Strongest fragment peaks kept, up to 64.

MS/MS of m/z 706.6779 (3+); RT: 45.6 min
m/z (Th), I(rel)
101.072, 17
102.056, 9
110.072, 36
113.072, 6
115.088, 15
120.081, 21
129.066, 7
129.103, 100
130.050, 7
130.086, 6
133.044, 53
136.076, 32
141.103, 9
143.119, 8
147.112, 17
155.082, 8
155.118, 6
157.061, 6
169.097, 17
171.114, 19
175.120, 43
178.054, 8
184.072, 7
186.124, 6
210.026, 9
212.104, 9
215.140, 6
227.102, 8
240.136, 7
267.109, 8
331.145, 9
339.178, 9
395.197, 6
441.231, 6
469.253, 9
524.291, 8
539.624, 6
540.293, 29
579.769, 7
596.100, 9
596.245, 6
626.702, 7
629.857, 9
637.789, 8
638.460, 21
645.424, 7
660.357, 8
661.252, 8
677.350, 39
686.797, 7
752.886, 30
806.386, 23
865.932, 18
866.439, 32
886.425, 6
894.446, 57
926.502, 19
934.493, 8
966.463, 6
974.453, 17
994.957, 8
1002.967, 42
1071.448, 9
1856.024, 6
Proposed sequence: LGC[Carbamidomethyl]GPEGERDIKEHAFFR (99%)
Modified residues: carbamidomethylation on C3 | Formula: C92H140N28O28S | Calculated monoisotopic mass: 2117.0113 Da | Error: +0.3 ppm | Share of listed intensity explained: 55% | Bonds covered: 12 of 17 | Species: Homo sapiens | Observed mass: 2117.012 Da | Stretches of unproven order: P5-E6, G7-D10
Interpreted peaks:
m/z 102.056: imm. E
m/z 110.072: imm. H
m/z 120.081: imm. F
m/z 133.044: imm. C(cam)
m/z 143.119: a2+
m/z 155.082: internal GP
m/z 171.114: b2+
m/z 175.120: y1+
m/z 227.102: internal PE
m/z 267.109: internal EH
m/z 331.145: b3+
m/z 339.178: y5++
m/z 469.253: y3+
m/z 524.291: y8++
m/z 540.293: y4+
m/z 596.245: b6-H2O+
m/z 677.350: y5+
m/z 752.886: y12++
m/z 806.386: y6+
m/z 865.932: y14++
m/z 866.439: y14++ isotope
m/z 894.446: y15++
m/z 934.493: y7+
m/z 974.453: y16++
m/z 1002.967: y17++
m/z 1071.448: b10+

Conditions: Sample source (organism): Homo sapiens. The sample: material: peripheral blood mononuclear cells; treatment: untreated control; extract: cytoplasmic proteins; method: LC-MS/MS, Q Exactive. Peptides were produced with trypsin as the protease. Frag. method: HCD.